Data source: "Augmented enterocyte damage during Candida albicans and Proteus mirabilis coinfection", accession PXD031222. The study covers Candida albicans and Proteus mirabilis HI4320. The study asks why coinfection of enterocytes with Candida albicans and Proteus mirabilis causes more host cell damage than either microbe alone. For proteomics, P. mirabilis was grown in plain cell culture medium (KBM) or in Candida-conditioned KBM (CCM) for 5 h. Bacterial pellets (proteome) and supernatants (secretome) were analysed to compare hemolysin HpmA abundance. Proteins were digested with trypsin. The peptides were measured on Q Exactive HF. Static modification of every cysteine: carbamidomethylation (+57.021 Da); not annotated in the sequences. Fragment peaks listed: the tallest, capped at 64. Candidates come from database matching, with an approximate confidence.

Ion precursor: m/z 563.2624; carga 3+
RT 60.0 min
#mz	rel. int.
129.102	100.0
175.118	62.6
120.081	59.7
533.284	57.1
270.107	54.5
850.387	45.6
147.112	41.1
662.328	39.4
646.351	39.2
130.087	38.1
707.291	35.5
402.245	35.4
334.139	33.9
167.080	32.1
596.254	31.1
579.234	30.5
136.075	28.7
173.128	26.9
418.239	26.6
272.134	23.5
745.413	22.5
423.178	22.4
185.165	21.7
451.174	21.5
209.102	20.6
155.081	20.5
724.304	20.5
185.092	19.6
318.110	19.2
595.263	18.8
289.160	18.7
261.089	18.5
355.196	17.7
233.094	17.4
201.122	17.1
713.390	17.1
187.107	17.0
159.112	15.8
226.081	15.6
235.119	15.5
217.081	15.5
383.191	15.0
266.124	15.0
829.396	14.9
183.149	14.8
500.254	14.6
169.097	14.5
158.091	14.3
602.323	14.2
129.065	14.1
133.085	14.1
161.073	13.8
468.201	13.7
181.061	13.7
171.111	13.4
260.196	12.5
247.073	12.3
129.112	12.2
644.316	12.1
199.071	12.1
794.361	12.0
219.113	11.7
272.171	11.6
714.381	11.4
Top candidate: EMAHQQIGMEMLNR
Assignment confidence: 0.99
Alternative assignments: none close
Modified residues: none; Chemical formula: C68H114N22O22S3; Monoisotopic mass: 1686.7640 Da; Mass error: +0.8 ppm; Explained intensity: 31%; Neutral mass: 1686.765 Da; Stretches of unproven order: E1-M2, A3-I7, G8-M9
Peak identities: 175.118 y1, 533.284 y4, 850.387 y7, 662.328 y5, 707.291 b6-18, 402.245 y3, 579.234 b5-18, 272.134 y2-17, 451.174 b4-18, 318.110 internal GME, 289.160 y2, 261.089 b2, 233.094 a2, 158.091 y1-17, 468.201 internal MAHQ, 129.112 immonium R, 644.316 y5-18